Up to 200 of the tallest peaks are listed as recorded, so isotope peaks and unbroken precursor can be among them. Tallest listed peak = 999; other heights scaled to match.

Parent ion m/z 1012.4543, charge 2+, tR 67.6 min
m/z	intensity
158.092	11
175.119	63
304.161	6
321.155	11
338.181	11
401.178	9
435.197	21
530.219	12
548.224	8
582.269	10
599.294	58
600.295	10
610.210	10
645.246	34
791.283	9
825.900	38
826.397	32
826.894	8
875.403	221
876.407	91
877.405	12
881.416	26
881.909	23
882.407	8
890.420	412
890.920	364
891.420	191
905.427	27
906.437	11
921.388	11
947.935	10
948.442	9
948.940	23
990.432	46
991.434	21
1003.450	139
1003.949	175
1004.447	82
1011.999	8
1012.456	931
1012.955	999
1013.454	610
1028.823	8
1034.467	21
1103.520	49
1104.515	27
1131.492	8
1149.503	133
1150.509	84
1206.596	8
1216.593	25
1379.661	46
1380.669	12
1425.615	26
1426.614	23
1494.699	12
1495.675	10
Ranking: {"EDERDYILDFEFNYR": "firm"}
Precursor error: -0.9 ppm
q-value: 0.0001
Protein match: N-terminal acetyltransferase A complex subunit NAT1 (NAT1, P12945)
Location: 709-723
Protein's organism: Saccharomyces cerevisiae
Observed mass: 2022.894 Da
Peak assignments: y1-17 = 158.09 | y1 = 175.12 | y2-17 = 321.16 | y2 = 338.18 | int. DER = 401.18 | y3-17 = 435.20 | b4 = 530.22 | y4-17 = 582.27 | y4 = 599.29 | y4 13C = 600.30 | b5 = 645.25 | b6-17 = 791.28 | y12^2 = 825.90 | y12^2 13C = 826.40 | y12^2 13C2 = 826.89 | y6 = 875.40 | y6 13C = 876.41 | y6 13C2 = 877.41 | y13-18^2 = 881.42 | y13^2 = 890.42 | y13^2 13C = 890.92 | y13^2 13C2 = 891.42 | b7 = 921.39 | y14^2 = 947.94 | y14^2 13C = 948.44 | y7 = 990.43 | y7 13C = 991.43 | precursor-18^2 = 1003.45 | precursor-18^2 13C = 1003.95 | precursor-18^2 13C2 = 1004.45 | precursor^2 = 1012.46 | precursor^2 13C = 1012.96 | precursor^2 13C2 = 1013.45 | b8 = 1034.47 | y8 = 1103.52 | y8 13C = 1104.52 | b9-18 = 1131.49 | b9 = 1149.50 | b9 13C = 1150.51 | y9 = 1216.59 | y10 = 1379.66 | y10 13C = 1380.67 | b11 = 1425.62 | b11 13C = 1426.61 | y11 = 1494.70

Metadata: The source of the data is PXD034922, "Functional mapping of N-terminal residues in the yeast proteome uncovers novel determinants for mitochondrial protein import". The specimen is from Saccharomyces cerevisiae. Conditions of this sample: strain: BY4741; material: cells; genotype: ARD1-protein A tagged; treatment: bait Ard1p (NatA); extract: IgG affinity purification of translating ribosomes (sel-TRAP). The sample was digested using trypsin. MS2 spectra: HCD, acquired on Q Exactive.